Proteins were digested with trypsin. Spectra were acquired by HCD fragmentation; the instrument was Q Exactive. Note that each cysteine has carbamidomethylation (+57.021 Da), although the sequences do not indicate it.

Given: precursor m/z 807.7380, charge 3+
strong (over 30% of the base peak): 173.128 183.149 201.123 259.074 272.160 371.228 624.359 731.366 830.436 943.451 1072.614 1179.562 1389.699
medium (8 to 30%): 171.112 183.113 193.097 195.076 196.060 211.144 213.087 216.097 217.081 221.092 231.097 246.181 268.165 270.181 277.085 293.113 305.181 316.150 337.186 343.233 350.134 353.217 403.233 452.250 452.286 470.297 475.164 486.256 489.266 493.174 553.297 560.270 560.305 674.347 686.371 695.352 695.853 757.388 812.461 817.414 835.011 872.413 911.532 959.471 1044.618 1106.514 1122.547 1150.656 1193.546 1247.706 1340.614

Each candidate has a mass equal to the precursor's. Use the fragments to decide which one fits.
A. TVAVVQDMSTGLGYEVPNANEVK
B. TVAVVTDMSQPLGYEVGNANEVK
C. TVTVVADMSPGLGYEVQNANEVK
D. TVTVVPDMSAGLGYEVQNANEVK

The answer is TVAVVTDMSQPLGYEVGNANEVK, option B. Ion matches (b and y): 10 for A, 17 for B, 7 for C and 5 for D.

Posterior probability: 0.99
Identified fragments: 246.181: y2, 489.266: y4, 560.305: y5, 674.347: y6, 731.366: y7, 830.436: y8, 959.471: y9, 1122.547: y10, 1179.562: y11, 1389.699: y13, 695.352: y13++, 201.123: b2, 272.160: b3, 371.228: b4, 470.297: b5, 686.371: b7, 817.414: b8, 183.113: b2-H2O, 353.217: b4-H2O, 452.286: b5-H2O, 173.128: a2, 343.233: a4, 171.112: VA internal, 183.149: PL-CO internal, 193.097: GY-CO internal, 211.144: PL internal, 216.097: SQ internal, 217.081: TD internal, 221.092: GY internal, 268.165: PLG internal, 270.181: VAV internal, 293.113: YE internal, 316.150: VTD internal, 350.134: GYE internal, 560.270: PLGYE internal, 695.853: y13++ iso1